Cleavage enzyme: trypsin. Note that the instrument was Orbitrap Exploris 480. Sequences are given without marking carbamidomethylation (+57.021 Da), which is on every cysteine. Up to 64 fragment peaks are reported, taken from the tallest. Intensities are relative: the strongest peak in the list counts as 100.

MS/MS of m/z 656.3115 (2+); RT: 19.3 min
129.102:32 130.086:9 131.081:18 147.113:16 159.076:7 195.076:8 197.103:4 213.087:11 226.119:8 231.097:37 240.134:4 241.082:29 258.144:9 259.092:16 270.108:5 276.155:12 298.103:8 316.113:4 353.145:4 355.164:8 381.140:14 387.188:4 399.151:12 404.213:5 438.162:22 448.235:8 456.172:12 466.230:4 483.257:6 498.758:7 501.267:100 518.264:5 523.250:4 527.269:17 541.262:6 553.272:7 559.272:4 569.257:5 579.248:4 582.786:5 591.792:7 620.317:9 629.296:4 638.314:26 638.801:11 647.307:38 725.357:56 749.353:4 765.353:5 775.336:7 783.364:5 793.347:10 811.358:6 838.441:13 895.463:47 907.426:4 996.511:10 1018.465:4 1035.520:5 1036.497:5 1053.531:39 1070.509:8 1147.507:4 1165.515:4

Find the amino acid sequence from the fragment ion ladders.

The precursor sits at m/z 656.3115 with charge 2+, so the neutral mass is 1310.608 Da.

The y ions, taken from the C-terminus, build up from water plus a proton (19.018):
y1 147.113: +128.095 = K
y2 276.155: +129.042 = E
y3 404.213: +128.058 = Q
y4 501.267: +97.054 = P
y6 725.357: +224.090 = perhaps H + S (order unknown)
y7 838.441: +113.084 = L/I
y8 895.463: +57.022 = G
y9 996.511: +101.048 = T
y10 1053.531: +57.020 = G
Beyond the last y ion, up to the whole peptide (MH+): 258.08 = perhaps E + E

Start at 1.007 (a proton) and follow the b series from the N-terminus:
b2 259.092: +258.085 = perhaps E + E
b3 316.113: +57.021 = G
b? 811.358: +495.245 = a stretch that the mass alone does not identify
b? 1165.515: +354.157 = a stretch that the mass alone does not identify
Going from the last b ion to the whole peptide (MH+ minus water): 128.09 = K

Putting the steps together: [gap 258.085]GTGL[gap 224.090]PQEK. This is not a full sequence. L = Leu or Ile.

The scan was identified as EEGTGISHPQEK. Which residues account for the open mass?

EE weighs 258.085, for the gap of 258.085.
SH weighs 224.091, for the gap of 224.090.
Peptide mass: 1310.610 Da (calculated).

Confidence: firm, 99%
Assignments:
m/z 501.27: y4
m/z 725.36: y6
m/z 895.46: y8
m/z 1053.53: y10
m/z 647.31: precursor-H2O 2+
m/z 231.10: a2
m/z 129.10: y1-H2O
m/z 241.08: b2-H2O
m/z 131.08: int(GT-CO)
m/z 527.27: y10 2+
m/z 259.09: b2
m/z 147.11: y1
m/z 838.44: y7
m/z 276.16: y2
m/z 399.15: b4-H2O
m/z 456.17: b5-H2O
m/z 793.35: b8-H2O
m/z 996.51: y9
m/z 258.14: y2-H2O
m/z 620.32: y5-H2O
m/z 130.09: y1-NH3
m/z 355.16: int(PQE)
m/z 226.12: int(PQ)
m/z 298.10: b3-H2O
m/z 448.24: y8 2+
m/z 498.76: y9 2+
m/z 159.08: int(GT)
m/z 591.79: y11 2+
m/z 811.36: b8
m/z 483.26: y4-H2O
m/z 1036.50: y10-NH3
m/z 518.26: y10-H2O 2+
m/z 783.36: a8
m/z 1035.52: y10-H2O
m/z 569.26: b6-H2O
m/z 582.79: y11-H2O 2+
m/z 404.21: y3
m/z 1147.51: b11-H2O
m/z 316.11: b3
m/z 1165.52: b11
m/z 1018.47: b10-H2O
m/z 387.19: y3-NH3